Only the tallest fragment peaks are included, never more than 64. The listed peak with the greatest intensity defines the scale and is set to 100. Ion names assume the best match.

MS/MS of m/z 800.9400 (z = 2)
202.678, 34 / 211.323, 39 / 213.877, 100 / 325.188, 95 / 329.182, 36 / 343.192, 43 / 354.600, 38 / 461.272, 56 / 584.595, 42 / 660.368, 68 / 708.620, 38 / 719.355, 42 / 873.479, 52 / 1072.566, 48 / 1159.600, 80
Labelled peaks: y3 +K[+72.0211]NK 461.272; y5 +AQ 660.368; y8 +AAA 873.479; y10 +AQ 1072.566; y11 +S 1159.600; b4 343.192; b4-H2O 325.188; int(QK[+72.0211]) 329.182
Best hit: ALSAVSAQAAAAQK[+72.0211]NK
ID confidence: 35%

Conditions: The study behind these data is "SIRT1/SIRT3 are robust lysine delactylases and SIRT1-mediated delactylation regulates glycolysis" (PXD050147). Derived from Homo sapiens. Conditions of this sample: strain: HepG2; material: cells; health: hepatoblastoma; genotype: wild type; extract: lysine lactylation peptide enrichment (pan anti-Kla). Proteins were digested with trypsin. Instrument: Q Exactive HF, HCD.